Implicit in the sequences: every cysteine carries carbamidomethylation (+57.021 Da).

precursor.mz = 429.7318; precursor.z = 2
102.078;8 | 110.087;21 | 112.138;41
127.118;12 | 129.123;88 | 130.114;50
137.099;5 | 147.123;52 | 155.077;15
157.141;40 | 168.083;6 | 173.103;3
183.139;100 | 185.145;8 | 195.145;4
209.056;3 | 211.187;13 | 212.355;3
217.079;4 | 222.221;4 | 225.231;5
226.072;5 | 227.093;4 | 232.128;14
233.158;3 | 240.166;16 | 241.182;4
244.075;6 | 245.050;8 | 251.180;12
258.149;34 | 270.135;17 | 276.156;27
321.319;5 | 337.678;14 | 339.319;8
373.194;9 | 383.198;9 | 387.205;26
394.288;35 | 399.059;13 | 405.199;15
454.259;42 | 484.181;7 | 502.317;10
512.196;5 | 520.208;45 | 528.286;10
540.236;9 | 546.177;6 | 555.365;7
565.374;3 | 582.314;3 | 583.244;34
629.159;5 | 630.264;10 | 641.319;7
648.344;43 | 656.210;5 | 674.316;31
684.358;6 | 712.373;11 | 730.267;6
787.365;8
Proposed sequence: DKIPEEK
Match confidence: 0.55
Other contenders: PLGVSEEK (prob. 0.10)
More than one sequence is compatible with the scan.
Assigned peaks for the leading candidate: y2 at 276.156; y3 at 405.199; b4 at 454.259; b6 at 712.373; y2-18 at 258.149; a6 at 684.358

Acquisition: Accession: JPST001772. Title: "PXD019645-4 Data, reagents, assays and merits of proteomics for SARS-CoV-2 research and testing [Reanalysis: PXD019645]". Peptides were generated by digestion with trypsin. MS/MS acquired on Orbitrap Fusion Lumos.